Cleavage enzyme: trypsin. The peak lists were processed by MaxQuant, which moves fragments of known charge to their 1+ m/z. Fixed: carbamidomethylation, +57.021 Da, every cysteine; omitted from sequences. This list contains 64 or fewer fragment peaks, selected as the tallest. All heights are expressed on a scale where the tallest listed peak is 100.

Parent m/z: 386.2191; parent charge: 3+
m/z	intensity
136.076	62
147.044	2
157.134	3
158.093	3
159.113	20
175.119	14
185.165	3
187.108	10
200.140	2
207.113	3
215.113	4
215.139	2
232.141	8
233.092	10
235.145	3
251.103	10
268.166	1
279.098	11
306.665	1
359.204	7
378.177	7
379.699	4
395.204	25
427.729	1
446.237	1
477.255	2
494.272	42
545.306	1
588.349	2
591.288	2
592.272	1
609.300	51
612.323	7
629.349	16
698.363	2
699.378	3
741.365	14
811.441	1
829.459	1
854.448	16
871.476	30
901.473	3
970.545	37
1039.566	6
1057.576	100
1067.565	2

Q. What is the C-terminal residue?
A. Arginine, symbol R.

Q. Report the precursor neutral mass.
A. The neutral mass is 1155.635 Da, from (m/z − 1.00728) × 3.

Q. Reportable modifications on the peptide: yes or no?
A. The answer is no.

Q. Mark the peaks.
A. y(1)-NH3 158.093; a(2) 159.113; y(1) 175.119; b(2) 187.108; b(3)-H2O 268.166; y(5)-NH3(2+) 306.665; y(3) 359.204; y(6)(2+) 379.699; y(7)-NH3(2+) 427.729; y(5)-NH3 612.323; y(5) 629.349; y(6)-NH3 741.365; y(7)-NH3 854.448; y(7) 871.476; y(8) 970.545; y(9)-H2O 1039.566; y(9) 1057.576

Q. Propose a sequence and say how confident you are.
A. VSVLENRPSR 99%

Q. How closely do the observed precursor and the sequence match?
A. The calculated m/z equals 386.2193; accordingly, the error equals -0.5 ppm.